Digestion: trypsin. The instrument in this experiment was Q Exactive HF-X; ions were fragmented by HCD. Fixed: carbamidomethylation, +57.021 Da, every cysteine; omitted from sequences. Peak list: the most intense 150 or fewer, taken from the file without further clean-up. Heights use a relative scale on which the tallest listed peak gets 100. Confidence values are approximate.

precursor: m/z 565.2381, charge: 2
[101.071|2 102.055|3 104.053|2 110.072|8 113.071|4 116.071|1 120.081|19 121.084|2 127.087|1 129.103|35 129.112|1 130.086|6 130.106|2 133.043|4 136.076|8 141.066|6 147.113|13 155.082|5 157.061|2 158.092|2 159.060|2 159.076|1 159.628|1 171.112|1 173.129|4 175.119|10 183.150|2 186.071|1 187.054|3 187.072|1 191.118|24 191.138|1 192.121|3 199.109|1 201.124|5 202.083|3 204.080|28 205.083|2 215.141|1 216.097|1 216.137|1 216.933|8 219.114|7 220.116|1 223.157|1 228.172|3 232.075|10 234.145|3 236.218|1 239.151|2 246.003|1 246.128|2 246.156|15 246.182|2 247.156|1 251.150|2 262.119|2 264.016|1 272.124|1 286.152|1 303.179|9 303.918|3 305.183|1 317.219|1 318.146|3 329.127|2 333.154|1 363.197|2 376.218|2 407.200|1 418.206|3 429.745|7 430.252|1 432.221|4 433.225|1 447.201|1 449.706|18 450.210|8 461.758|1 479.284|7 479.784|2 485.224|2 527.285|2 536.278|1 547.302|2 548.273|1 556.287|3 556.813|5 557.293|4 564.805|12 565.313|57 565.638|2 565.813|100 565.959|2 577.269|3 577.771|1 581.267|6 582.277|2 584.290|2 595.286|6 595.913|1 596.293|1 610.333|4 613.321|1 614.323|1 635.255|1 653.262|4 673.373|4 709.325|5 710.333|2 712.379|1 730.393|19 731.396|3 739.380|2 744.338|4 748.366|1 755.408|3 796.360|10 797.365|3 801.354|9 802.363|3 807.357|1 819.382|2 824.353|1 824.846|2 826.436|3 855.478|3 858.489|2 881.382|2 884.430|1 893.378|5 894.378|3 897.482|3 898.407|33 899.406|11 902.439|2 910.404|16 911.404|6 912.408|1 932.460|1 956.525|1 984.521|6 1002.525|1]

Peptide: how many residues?
The peptide has 10 residues.

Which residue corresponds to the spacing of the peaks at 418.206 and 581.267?
The gap comes to 163.061. The residue that fits is tyrosine (Y), residue mass 163.063.

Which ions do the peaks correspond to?
129.112 (R immonium); 133.043 (a1); 136.076 (Y immonium); 158.092 (y1-NH3); 175.119 (y1); 204.080 (a2); 205.083 (a2 M+1); 232.075 (b2); 246.156 (y2); 318.146 (internal PGY); 329.127 (b3); 418.206 (y4); 449.706 (y8++); 450.210 (y8++ M+1); 485.224 (y9++); 581.267 (y5); 653.262 (internal PGYYGD); 744.338 (y6); 801.354 (y7); 802.363 (y7 M+1); 881.382 (y8-NH3); 898.407 (y8); 899.406 (y8 M+1)

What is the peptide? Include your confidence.
CAPGYYGDAR, fairly confident, 90%

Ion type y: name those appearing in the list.
y1, y2, y4, y5, y6, y7, y8 and y9.

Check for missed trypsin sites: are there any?
No site was missed.